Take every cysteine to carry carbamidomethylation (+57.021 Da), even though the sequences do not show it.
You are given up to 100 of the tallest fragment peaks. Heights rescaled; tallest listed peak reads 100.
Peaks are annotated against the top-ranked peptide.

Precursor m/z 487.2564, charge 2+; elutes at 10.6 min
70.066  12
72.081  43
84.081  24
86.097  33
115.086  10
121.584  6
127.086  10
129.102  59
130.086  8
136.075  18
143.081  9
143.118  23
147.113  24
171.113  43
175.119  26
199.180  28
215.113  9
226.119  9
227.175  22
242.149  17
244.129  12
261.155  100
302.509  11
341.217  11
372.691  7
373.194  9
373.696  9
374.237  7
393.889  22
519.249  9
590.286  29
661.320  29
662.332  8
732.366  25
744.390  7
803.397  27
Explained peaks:
y1 +R 175.119
y4 +ESQ 519.249
y5 +A 590.286
y6 +A 661.320
y7 +A 732.366
y8 +A 803.397
b2 +VA 171.113
b3 +A 242.149
a2 143.118
Imm-V 72.081
Top candidate: VAAAAAESQR (secure, 99%)
Monoisotopic mass: 972.4989 Da; Mass error: -0.6 ppm; Explained intensity: 36%; Bond coverage: 6 of 9; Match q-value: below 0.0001; Stretches of unproven order: V1-A2, E7-Q9

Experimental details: Organism: Nasonia vitripennis. Protein digestion was performed with trypsin. The mass spectrometer used for acquisition was Q Exactive HF.